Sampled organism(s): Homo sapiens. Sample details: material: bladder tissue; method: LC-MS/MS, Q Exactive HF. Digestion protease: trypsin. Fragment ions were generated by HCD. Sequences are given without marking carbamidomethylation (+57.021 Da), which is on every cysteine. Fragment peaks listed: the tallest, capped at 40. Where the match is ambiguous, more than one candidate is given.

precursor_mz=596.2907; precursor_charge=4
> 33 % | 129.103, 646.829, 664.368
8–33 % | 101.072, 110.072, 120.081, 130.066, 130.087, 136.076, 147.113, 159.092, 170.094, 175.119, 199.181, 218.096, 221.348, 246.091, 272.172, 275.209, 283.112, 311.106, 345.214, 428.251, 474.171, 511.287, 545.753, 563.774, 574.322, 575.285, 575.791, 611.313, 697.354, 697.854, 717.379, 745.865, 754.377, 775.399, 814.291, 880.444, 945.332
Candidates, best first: {"KLGEM[+15.9949]WNNTAADDKQPYEKK": "99%"}
Elemental formula: C103H160N28O35S
Bonds covered: 10 of 19
Precursor neutral mass: 2381.134 Da
Assignments:
101.072	Imm-Q
129.103	y1-H2O
130.087	y1-NH3
136.076	Imm-Y
147.113	y1
159.092	Imm-W
275.209	y2
428.251	b4
511.287	b5-CH4SO
545.753	b9^2
575.285	b5
575.791	y9^2
611.313	y10^2
646.829	y11^2
664.368	y5
697.354	y12^2
697.854	y12^2+i
745.865	y13-NH3^2
754.377	y13^2
775.399	y6-NH3